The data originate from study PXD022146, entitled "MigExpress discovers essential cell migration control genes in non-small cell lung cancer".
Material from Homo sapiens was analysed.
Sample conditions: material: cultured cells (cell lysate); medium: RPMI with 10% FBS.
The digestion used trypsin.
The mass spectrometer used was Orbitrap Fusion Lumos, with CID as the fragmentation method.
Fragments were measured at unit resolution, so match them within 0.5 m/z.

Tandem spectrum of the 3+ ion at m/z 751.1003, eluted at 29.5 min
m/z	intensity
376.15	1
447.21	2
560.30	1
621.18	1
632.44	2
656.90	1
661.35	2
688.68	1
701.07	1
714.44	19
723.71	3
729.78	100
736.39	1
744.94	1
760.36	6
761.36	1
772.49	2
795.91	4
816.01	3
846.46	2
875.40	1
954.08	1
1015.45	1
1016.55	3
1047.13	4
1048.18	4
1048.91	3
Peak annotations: y2 (447.21); y4 (661.35); y9^2 (723.71); y5 (760.36); y5 isotope (761.36); b10^2 (795.91); y11^2 (816.01)
Proposed peptide: [TMT6plex]-DM[Oxidation]ESPTK[TMT6plex]LDVTLAK[TMT6plex] (probable)
Molecular formula: C90[13C]12H174N19[15N]3O31S
Matched intensity: 13%